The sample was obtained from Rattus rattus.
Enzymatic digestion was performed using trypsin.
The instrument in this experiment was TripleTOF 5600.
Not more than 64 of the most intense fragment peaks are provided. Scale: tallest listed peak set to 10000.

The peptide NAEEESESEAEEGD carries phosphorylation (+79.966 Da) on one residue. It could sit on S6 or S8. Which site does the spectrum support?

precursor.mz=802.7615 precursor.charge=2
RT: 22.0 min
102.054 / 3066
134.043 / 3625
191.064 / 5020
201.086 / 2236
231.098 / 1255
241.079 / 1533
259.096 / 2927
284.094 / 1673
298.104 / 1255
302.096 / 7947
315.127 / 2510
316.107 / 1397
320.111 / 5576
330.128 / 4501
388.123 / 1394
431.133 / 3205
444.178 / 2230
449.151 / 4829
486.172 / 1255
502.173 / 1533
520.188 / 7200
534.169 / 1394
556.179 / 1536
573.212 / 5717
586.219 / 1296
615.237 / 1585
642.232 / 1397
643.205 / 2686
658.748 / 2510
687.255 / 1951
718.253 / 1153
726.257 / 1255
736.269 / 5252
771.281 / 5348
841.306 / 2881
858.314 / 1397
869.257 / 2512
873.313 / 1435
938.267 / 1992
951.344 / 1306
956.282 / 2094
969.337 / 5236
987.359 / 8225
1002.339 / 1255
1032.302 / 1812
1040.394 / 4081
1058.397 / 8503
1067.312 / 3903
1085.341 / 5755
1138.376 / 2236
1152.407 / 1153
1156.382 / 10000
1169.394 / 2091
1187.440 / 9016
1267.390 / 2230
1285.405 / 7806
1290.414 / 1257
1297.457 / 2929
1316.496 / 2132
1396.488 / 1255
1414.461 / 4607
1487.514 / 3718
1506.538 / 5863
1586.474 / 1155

The peptide is NAEEES[Phospho]ESEAEEGD, with the modification on S6. Localization to S6 is in line with y7 at 736.269 and b7 at 869.257; localization to S8 is not.

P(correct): 99%
Identified fragments:
immonium E 102.05
y1 134.04
y2 191.06
int. AE 201.09
b3-NH3 298.10
y3-H2O 302.10
b3 315.13
y3 320.11
int. AEE 330.13
y4-H2O 431.13
b4 444.18
y4 449.15
y5-H2O 502.17
y5 520.19
b5-NH3 556.18
b5 573.21
b6-H3PO4 642.23
y7-H2O 718.25
y7 736.27
b7-H3PO4 771.28
b8-H3PO4 858.31
b7 869.26
b8-H2O 938.27
b8 956.28
b9-H3PO4 987.36
y9 1032.30
b10-H3PO4 1058.40
b9-H2O 1067.31
b9 1085.34
b10-H2O 1138.38
b10 1156.38
b11-H3PO4 1187.44
b11-H2O 1267.39
b11 1285.41
y11 1290.41
b12-H3PO4 1316.50
b12 1414.46